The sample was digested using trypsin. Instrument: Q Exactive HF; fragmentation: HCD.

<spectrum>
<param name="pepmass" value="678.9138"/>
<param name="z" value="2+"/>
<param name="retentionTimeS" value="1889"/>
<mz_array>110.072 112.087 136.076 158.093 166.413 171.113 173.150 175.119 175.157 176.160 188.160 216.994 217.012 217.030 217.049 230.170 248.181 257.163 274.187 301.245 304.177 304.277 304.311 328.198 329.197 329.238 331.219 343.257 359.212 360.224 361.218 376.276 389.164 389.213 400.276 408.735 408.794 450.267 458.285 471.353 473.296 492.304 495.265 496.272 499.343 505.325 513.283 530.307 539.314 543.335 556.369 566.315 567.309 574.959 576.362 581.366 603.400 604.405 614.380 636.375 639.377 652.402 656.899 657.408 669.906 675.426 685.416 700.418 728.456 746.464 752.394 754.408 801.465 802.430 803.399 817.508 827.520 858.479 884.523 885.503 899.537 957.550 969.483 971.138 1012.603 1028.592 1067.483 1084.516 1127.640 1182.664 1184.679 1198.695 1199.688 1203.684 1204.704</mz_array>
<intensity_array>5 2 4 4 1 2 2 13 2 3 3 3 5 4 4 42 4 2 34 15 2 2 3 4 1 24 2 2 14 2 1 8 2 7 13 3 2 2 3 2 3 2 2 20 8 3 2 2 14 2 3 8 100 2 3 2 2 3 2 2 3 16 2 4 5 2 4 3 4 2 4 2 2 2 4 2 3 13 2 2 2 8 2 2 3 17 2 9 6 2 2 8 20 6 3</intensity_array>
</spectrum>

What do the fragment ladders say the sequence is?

Since the precursor at m/z 678.9138 has charge 2+, its neutral mass is 1355.813 Da.

Start at 19.018 (water plus a proton) and follow the y series from the C-terminus:
y1 175.119: +156.101 = R
y 530.307: +355.188 = residues left unassigned
y 700.418: +170.111 = a mass that would fit A + V, or G + L/I
y 801.465: +101.047 = T
y 858.479: +57.014 = G
y 957.550: +99.071 = V
y 1028.592: +71.042 = A
Final y -> MH+: 328.23 = V with the terminal +229.16

In the b series, reading runs from the N-terminus and begins at a proton (1.007):
b1 329.238: +328.231 = V with the terminal +229.16
b2 400.276: +71.038 = A
b3 499.343: +99.067 = V
b4 556.369: +57.026 = G
b5 657.408: +101.039 = T
b6 728.456: +71.048 = A
b7 827.520: +99.064 = V
b8 884.523: +57.003 = G

b 884.523 plus y 175.119 differs from the neutral mass plus two protons by 298.19 = residues left unassigned

Together the steps give [+229.1629]-VAVGTAVG(298.19 Da)R, with each open stretch written as its mass.

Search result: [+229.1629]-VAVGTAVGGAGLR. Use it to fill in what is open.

298.19: GAGL, 298.164 by calculation
Whole peptide: calculated 1355.809 Da, measured 1355.813.

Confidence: confident, 99%
What each peak is:
- imm. R-NH3, 112.09
- y1-NH3, 158.09
- y1, 175.12
- tag ion, 230.17
- a1, 301.25
- y3-NH3, 328.20
- b1, 329.24
- b2, 400.28
- a3, 471.35
- b3, 499.34
- y6-NH3, 513.28
- y6, 530.31
- b4, 556.37
- b5, 657.41
- parent-H2O^2, 669.91
- y8, 700.42
- b6, 728.46
- y9, 801.47
- b7, 827.52
- y10, 858.48
- b8, 884.52
- y11, 957.55
- b10, 1012.60
- y12, 1028.59